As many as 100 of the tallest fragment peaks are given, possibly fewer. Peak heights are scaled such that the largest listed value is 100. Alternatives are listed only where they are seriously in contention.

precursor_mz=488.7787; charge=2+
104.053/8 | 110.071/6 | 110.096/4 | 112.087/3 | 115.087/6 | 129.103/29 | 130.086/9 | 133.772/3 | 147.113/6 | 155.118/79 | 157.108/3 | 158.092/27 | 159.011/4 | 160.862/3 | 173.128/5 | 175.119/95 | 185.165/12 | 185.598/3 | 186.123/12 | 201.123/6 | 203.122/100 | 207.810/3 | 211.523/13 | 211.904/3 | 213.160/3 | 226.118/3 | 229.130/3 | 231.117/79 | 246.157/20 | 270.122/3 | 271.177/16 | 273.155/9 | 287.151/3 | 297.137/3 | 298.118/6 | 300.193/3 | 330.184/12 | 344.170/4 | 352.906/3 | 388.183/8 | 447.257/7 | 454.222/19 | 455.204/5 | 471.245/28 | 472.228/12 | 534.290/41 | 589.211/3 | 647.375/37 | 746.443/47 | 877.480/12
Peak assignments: 104.053 is imm M, 129.103 is y1-H2O+, 130.086 is y1-NH3+, 147.113 is y1+, 173.128 is internal-IS-CO, 185.165 is internal-VI-CO, 186.123 is internal-GK, 201.123 is internal-IS, 203.122 is a2+, 213.160 is internal-VI, 231.117 is b2+, 273.155 is internal-SGK, 300.193 is internal-VIS, 330.184 is b3+, 388.183 is internal-SGKD, 447.257 is y4+, 534.290 is y5+, 647.375 is y6+, 746.443 is y7+, 877.480 is y8+
Putative peptide: VMVISGKDK
Chance of being right: 0.99
Runners-up: n/a
Modified residues: none | Elemental formula: C42H77N11O13S | Precursor error: +0.6 ppm | Matched intensity: 53% | Backbone bonds with an ion: 6 of 8 | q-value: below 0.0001 | Species: Bacillus subtilis | Residues whose order the peaks leave open: G6-D8

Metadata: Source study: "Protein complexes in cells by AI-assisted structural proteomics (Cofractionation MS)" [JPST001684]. Sampled organism(s): Bacillus subtilis subsp. subtilis str. 168. Experimental condition: strain: 168. Proteolytic enzyme: trypsin. Instrument of acquisition: Q Exactive.